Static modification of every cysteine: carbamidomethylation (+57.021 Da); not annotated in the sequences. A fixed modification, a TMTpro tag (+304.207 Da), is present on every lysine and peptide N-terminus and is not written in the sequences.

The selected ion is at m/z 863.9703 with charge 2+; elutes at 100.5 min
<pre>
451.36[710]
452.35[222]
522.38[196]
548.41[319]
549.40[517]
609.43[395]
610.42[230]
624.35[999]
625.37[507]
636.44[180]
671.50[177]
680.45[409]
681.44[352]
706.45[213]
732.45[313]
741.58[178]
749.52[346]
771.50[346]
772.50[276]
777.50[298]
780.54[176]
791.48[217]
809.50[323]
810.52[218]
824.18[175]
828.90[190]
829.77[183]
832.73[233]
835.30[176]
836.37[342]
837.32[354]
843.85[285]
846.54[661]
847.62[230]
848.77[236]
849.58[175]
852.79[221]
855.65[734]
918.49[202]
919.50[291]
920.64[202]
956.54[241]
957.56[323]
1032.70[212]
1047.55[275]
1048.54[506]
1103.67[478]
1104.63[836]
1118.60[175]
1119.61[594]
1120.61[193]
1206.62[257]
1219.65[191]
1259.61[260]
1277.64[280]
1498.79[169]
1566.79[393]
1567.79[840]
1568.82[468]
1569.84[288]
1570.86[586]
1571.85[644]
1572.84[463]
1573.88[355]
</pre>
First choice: GFDFFEASAK
Confidence in the match: 0.99
Monoisotopic mass: 1725.9223 Da; Error: +2.2 ppm; Explained intensity: 27%; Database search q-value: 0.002; Protein match: Ras-related protein Rab-3B (Rab3b, Q63941); Location: 158-167; Taxon: Rattus norvegicus; Order not fixed by the main ion series: G1-D3
Fragment matches: 451.36 (y1), 452.35 (y1 13C), 522.38 (y2), 609.43 (y3), 624.35 (b3), 625.37 (b3 13C), 680.45 (y4), 771.50 (b4), 791.48 (y5-H2O), 809.50 (y5), 810.52 (y5 13C), 918.49 (b5), 956.54 (y6), 1047.55 (b6), 1103.67 (y7), 1118.60 (b7)

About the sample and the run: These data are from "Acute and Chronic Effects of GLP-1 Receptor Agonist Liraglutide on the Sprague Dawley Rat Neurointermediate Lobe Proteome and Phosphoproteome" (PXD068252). The sample was obtained from Rattus norvegicus. Study of how the GLP-1 receptor agonist liraglutide changes the proteome and phosphoproteome of the rat neurointermediate lobe of the pituitary. Male and female rats received liraglutide or saline vehicle, either once (4 h) or daily for 14 days. Samples were TMT-labelled, pooled and fractionated. Experimental condition: material: neurointermediate lobe of pituitary; strain: Sprague Dawley; fraction: 10. Protein cleavage by trypsin. Instrument: Orbitrap Fusion Lumos, CID. Expect fragment mass errors of up to 0.5 m/z.